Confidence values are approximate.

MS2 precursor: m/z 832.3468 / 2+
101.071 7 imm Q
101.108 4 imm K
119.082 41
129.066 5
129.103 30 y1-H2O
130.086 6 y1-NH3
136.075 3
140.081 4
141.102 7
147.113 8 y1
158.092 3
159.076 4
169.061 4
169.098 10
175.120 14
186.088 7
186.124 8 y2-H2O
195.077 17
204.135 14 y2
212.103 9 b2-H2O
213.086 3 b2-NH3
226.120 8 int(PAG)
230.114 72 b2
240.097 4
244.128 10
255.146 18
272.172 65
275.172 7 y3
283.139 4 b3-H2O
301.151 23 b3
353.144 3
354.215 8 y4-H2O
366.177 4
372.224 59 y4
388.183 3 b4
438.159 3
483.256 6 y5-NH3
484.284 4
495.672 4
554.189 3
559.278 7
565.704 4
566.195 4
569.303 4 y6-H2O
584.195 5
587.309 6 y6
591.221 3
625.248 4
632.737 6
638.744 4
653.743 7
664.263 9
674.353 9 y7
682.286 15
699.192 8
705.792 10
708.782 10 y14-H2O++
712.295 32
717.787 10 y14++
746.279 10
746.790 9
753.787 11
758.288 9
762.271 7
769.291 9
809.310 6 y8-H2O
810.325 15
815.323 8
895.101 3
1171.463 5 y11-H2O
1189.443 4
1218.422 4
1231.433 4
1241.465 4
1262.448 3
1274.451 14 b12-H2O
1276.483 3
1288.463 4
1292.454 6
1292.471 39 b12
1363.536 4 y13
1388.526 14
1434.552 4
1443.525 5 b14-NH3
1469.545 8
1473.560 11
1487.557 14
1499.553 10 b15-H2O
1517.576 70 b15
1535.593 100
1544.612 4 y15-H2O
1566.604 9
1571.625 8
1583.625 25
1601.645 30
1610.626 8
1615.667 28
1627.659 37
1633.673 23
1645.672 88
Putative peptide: TQASSSFQDSSQPAGK with a calcium ion in place of two protons (+37.947 Da); the site is not settled [fairly high, 90%]
Taxon: Homo sapiens

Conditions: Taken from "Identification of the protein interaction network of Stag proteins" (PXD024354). The sample is from Homo sapiens. Experimental condition: strain: HCT116 RAD21-mAID-mClover OsTIR1; material: chromatin-bound protein immunoprecipitate. Protein cleavage by trypsin. Acquired on Q Exactive. Multiply charged fragments may be listed at their singly charged m/z, since the data were charge-deconvoluted.